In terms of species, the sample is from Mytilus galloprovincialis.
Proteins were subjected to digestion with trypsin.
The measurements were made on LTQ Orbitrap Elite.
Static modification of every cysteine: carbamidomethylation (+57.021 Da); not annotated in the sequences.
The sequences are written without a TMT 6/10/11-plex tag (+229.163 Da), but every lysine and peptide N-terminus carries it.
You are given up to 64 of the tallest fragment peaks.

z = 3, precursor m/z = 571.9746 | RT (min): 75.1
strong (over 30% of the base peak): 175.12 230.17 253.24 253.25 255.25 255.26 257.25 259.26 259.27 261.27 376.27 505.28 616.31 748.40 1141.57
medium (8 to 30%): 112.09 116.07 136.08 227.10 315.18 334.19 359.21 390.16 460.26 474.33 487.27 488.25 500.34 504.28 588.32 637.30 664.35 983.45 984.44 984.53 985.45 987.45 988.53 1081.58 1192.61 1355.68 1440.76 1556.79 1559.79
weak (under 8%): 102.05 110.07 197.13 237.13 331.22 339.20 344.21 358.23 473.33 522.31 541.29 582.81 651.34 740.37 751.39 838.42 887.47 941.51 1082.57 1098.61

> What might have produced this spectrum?
EEQPPRPEYLAR [99%]

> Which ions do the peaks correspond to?
102.05 = immonium E, 112.09 = immonium R-NH3, 136.08 = immonium Y, 175.12 = y1, 230.17 = cleaved tag, 331.22 = a1, 359.21 = b1, 390.16 = internal PEY, 460.26 = a2, 488.25 = b2, 505.28 = y4-NH3, 522.31 = y4, 541.29 = y9-NH3++, 588.32 = a3, 616.31 = b3, 651.34 = y5, 740.37 = internal PPRPEY, 748.40 = y6, 887.47 = y7-NH3, 984.53 = y8-NH3, 1081.58 = y9-NH3, 1098.61 = y9, 1192.61 = b8, 1355.68 = b9

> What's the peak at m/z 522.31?
The identity of the m/z 522.31 peak is y4: the last 4 residues (YLAR), charge 1+.